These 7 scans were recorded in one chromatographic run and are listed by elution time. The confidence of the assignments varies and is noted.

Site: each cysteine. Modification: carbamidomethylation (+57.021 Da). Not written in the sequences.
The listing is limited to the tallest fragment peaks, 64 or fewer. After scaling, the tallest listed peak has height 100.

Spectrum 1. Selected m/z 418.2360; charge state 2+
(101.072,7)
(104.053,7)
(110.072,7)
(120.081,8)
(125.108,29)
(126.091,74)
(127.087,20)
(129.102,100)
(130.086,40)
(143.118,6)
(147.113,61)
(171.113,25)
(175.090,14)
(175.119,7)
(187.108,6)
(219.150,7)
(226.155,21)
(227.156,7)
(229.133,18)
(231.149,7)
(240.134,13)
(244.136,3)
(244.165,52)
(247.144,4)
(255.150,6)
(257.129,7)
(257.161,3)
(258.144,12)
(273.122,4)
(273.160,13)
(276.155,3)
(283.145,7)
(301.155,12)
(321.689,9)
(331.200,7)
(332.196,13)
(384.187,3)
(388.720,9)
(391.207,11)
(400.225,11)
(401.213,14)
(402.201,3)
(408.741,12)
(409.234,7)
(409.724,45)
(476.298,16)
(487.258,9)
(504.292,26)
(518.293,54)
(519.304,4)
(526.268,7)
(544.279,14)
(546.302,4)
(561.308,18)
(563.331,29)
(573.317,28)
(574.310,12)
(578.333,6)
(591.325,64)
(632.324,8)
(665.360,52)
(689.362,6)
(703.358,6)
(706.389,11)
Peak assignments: y1 at 147.113 | y3 at 332.196 | y5 at 518.293 | y6 at 665.360 | b1 at 171.113 | b5 at 561.308 | b6 at 689.362 | y1-H2O at 129.102 | y1-NH3 at 130.086 | y2-H2O at 257.161 | y2-NH3 at 258.144 | y4-H2O at 401.213 | y4-NH3 at 402.201 | b2-NH3 at 301.155 | b3-NH3 at 400.225 | b4-NH3 at 487.258 | b5-NH3 at 544.279 | a1 at 143.118 | precursor-H2O++ at 409.234 | precursor-NH3++ at 409.724 | int(SGQ) at 273.122 | immonium Q at 101.072 | immonium F at 120.081
Peptide call: (ac)-KFVSGQK
Conf.: 0.90
Elemental formula: C38H62N10O11; Precursor error: -3.0 ppm; Organism: Homo sapiens; Measured neutral mass: 834.457 Da

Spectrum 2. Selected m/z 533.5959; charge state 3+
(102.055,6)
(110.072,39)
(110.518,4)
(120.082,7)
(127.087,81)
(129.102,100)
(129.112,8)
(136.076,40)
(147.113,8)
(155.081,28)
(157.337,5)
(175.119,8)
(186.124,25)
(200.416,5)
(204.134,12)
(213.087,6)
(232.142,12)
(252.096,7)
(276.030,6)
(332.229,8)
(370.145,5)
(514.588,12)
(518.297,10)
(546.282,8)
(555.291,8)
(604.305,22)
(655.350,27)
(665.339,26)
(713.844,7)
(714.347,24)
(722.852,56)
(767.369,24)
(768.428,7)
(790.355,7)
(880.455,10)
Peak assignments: y1 at 147.113 | y2 at 204.134 | y3 at 332.229 | y5 at 518.297 | y6 at 655.350 | y10++ at 555.291 | y12++ at 665.339 | y13++ at 722.852 | y14+++ at 514.588 | b2 at 155.081 | y1-H2O at 129.102 | y2-H2O at 186.124 | y13-H2O++ at 713.844 | b3-H2O at 252.096 | a2 at 127.087 | int(PN(deam)) at 213.087 | immonium E at 102.055 | immonium H at 110.072 | immonium F at 120.082 | immonium Y at 136.076
Peptide call: GPN(deam)GYGFHLHGEKGK
Conf.: 0.90
Elemental formula: C72H103N21O21; Precursor error: +1.3 ppm; Organism: Homo sapiens; Measured neutral mass: 1597.766 Da

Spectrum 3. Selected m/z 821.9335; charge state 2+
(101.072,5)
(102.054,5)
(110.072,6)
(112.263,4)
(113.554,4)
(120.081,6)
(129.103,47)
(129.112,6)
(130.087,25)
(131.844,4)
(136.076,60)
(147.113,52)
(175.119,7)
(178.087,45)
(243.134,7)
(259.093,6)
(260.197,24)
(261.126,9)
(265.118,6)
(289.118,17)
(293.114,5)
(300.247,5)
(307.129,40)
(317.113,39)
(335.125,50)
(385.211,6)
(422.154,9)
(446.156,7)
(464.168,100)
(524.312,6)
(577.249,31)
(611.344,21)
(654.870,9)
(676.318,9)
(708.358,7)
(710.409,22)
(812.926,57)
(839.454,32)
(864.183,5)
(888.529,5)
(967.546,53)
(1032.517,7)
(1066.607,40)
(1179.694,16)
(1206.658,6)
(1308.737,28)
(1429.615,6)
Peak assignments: y1 at 147.113 | y2 at 260.197 | y4 at 524.312 | y5 at 611.344 | y6 at 710.409 | y7 at 839.454 | y8 at 967.546 | y9 at 1066.607 | y10 at 1179.694 | y11 at 1308.737 | y11++ at 654.870 | b2 at 335.125 | b3 at 464.168 | b4 at 577.249 | b5 at 676.318 | b8 at 1032.517 | y1-H2O at 129.103 | y1-NH3 at 130.087 | b2-H2O at 317.113 | b3-H2O at 446.156 | a1 at 178.087 | a2 at 307.129 | precursor-H2O++ at 812.926 | int(EI) at 243.134 | int(EE) at 259.093 | int(TY) at 265.118 | immonium E at 102.054 | immonium Y at 136.076
Peptide call: (ac)-YEEIVKEVSTYIK
Conf.: 0.80
Measured neutral mass: 1641.852 Da

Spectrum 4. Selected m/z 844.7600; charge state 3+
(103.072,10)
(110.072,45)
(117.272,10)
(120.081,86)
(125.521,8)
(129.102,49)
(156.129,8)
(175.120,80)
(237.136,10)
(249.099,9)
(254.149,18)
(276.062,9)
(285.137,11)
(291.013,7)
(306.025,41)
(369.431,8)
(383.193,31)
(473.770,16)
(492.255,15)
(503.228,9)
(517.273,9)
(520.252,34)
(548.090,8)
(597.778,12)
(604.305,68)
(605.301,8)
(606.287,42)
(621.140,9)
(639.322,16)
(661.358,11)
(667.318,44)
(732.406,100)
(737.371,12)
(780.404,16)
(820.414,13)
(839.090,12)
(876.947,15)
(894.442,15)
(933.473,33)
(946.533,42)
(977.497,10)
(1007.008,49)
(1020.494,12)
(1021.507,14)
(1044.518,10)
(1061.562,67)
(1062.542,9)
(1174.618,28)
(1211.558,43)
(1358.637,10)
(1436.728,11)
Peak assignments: y1 at 175.120 | y4 at 517.273 | y5 at 604.305 | y6 at 732.406 | y8 at 946.533 | y8++ at 473.770 | y9 at 1061.562 | y11++ at 661.358 | y12 at 1436.728 | y15++ at 876.947 | y16++ at 933.473 | y17++ at 1007.008 | b2 at 254.149 | b3 at 383.193 | b4 at 520.252 | b5 at 667.318 | b6 at 780.404 | b7 at 894.442 | b10 at 1211.558 | b10++ at 606.287 | b11 at 1358.637 | y9-NH3 at 1044.518 | b4-NH3 at 503.228 | b8-H2O at 977.497 | b10-NH3++ at 597.778 | a4 at 492.255 | a5 at 639.322 | precursor-NH3+++ at 839.090 | immonium H at 110.072 | immonium F at 120.081
Peptide call: (+26)-LNEHFLNTTDFLDTIKSNLDR
Conf.: 0.80
Measured neutral mass: 2531.258 Da

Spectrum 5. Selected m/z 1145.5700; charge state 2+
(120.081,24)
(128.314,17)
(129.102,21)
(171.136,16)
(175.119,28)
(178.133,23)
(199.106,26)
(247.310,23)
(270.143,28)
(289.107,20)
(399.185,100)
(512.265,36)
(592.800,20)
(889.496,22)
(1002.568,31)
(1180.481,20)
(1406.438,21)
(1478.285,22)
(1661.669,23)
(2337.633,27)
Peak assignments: y1 at 175.119 | y8 at 889.496 | y9 at 1002.568 | b2 at 199.106 | b3 at 270.143 | b4 at 399.185 | b5 at 512.265
Peptide call: (fo)-AVAEIEEMCNILKTEGVTVR
Conf.: 0.40
Measured neutral mass: 2289.125 Da

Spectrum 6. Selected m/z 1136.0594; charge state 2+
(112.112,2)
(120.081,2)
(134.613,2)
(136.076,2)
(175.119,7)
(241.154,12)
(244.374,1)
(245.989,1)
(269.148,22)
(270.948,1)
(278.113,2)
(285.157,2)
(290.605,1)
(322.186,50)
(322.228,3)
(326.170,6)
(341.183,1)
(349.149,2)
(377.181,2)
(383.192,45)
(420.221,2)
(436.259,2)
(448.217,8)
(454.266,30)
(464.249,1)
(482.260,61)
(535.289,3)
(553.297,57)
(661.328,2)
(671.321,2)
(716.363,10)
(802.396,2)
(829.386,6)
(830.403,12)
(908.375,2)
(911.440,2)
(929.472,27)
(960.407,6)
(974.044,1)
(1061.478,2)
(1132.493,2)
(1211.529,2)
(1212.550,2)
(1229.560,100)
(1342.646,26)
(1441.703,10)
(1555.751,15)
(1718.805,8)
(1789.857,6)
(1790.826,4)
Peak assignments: y1 at 175.119 | y2 at 322.186 | y5 at 671.321 | y7 at 829.386 | y9 at 1061.478 | y10 at 1132.493 | y11 at 1229.560 | y12 at 1342.646 | y13 at 1441.703 | y14 at 1555.751 | y15 at 1718.805 | y16 at 1789.857 | b2 at 269.148 | b3 at 326.170 | b4 at 383.192 | b5 at 482.260 | b6 at 553.297 | b7 at 716.363 | b8 at 830.403 | b9 at 929.472 | y11-NH3 at 1212.550 | b5-H2O at 464.249 | b6-H2O at 535.289 | a1 at 112.112 | a2 at 241.154 | a5 at 454.266 | int(YN) at 278.113 | int(GGVA) at 285.157 | int(AYN) at 349.149 | int(YNV) at 377.181 | int(VAYN) at 448.217 | immonium F at 120.081 | immonium Y at 136.076
Peptide call: (+26)-LEGGVAYNVIPATMSASFDFR
Conf.: 0.90
Precursor error: +0.0 ppm; Organism: Homo sapiens; Measured neutral mass: 2270.104 Da

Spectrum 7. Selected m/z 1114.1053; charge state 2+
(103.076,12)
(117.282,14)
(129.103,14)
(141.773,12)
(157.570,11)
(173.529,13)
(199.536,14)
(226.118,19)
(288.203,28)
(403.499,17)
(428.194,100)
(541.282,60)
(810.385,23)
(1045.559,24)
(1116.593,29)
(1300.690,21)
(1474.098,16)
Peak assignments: y2 at 288.203 | y9 at 1045.559 | y10 at 1116.593 | b2 at 226.118 | b4 at 428.194 | b5 at 541.282 | b7-H2O at 810.385
Peptide call: (+26)-AQMALWTVLAAPLLMSTDLR
Conf.: 0.40
Measured neutral mass: 2226.196 Da

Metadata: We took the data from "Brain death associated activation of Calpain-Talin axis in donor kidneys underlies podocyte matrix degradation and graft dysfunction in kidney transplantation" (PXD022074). Biological source: Homo sapiens. Conditions of this sample: run type: fraction series; material: kidney cortex biopsy, pooled; fraction: gel slice 14. Digested with trypsin. The spectra were recorded on Q Exactive HF.